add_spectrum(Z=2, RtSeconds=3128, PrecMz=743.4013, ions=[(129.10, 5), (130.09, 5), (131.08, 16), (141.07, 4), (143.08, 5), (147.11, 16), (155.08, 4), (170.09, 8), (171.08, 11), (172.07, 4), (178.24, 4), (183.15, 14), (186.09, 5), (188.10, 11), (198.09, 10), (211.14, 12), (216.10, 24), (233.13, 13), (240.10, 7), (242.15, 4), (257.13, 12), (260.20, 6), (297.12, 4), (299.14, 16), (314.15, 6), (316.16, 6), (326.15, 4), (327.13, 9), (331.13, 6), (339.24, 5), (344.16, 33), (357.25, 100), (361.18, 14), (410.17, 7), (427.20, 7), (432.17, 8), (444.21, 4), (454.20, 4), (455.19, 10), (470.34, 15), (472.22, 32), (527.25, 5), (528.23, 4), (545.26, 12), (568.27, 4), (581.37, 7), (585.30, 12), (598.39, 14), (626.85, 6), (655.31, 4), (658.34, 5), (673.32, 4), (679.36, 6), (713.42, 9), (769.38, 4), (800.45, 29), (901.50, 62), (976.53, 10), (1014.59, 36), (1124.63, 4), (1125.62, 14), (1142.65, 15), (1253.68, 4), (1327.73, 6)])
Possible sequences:
  [Carbamidomethyl]-TGQQLTSDQLPIK - fair, 70%
  something unlisted - speculative, 30%
Assigned peaks:
y1 147.11
y2 260.20
y3 357.25
y4 470.34
y5 598.39
y6 713.42
y7 800.45
y8 901.50
y9 1014.59
y10 1142.65
y12 1327.73
b2 216.10
b3 344.16
b4 472.22
b5 585.30
y1-H2O 129.10
y1-NH3 130.09
y3-H2O 339.24
y5-NH3 581.37
y10-H2O 1124.63
y10-NH3 1125.62
y11-NH3 1253.68
y11-H2O++ 626.85
b2-H2O 198.09
b3-H2O 326.15
b3-NH3 327.13
b4-NH3 455.19
b5-NH3 568.27
a1 131.08
a2 188.10
a3 316.16
internal-LP-CO 183.15
internal-GQ 186.09
internal-LP 211.14
internal-QL 242.15
internal-QQ 257.13
internal-GQQ 314.15
internal-SDQ 331.13
internal-TSDQ 432.17
internal-SDQL 444.21

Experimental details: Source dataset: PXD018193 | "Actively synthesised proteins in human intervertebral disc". Sample origin: Homo sapiens. For digestion, trypsin was used. The instrument in this experiment was Orbitrap Fusion Lumos; ions were fragmented by HCD.